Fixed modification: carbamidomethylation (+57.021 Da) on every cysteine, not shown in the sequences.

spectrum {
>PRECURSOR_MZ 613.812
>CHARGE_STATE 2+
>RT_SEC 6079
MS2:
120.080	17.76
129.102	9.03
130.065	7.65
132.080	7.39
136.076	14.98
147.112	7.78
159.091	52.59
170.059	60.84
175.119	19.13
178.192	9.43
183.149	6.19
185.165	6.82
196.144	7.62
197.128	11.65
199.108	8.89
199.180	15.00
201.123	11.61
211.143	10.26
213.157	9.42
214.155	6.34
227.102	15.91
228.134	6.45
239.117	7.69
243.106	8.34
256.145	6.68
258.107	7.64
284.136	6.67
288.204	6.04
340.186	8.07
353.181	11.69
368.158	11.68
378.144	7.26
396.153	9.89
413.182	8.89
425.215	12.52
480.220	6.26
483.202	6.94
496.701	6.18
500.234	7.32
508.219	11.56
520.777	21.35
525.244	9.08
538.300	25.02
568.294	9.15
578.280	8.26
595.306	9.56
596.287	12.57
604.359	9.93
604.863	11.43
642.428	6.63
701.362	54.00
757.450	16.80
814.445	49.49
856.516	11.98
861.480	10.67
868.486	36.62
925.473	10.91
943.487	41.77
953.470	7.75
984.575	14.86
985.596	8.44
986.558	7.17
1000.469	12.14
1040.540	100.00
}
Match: WPELYLYSR (confident, 99%)
Chemical formula: C60H83N13O15 | Theoretical neutral mass: 1225.6132 Da | Explained intensity: 47% | Backbone bonds with an ion: 7 of 8 | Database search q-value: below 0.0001 | Protein match: Transmembrane protein 53 (TMEM53, Q6P2H8) | Protein positions: 210-218 | Protein's organism: Homo sapiens | Observed mass: 1225.609 Da | Order not fixed by the main ion series: Y7-S8
Assignments: 136.076 (imm(Y)), 159.091 (imm(W)), 175.119 (y1), 199.108 (internal-PE-CO), 227.102 (internal-PE), 256.145 (a2), 284.136 (b2), 340.186 (internal-PEL), 413.182 (b3), 425.215 (y3), 520.777 (y8 2+), 538.300 (y4), 701.362 (y5), 814.445 (y6), 925.473 (y7-H2O), 943.487 (y7), 1040.540 (y8)

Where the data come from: Sample from Homo sapiens. Conditions of this sample: material: retinal pigment epithelium, organelle-enriched fraction; clinical group: no AMD (Minnesota Grading System stage 1). Protease: trypsin. Data acquired on Orbitrap Fusion Lumos.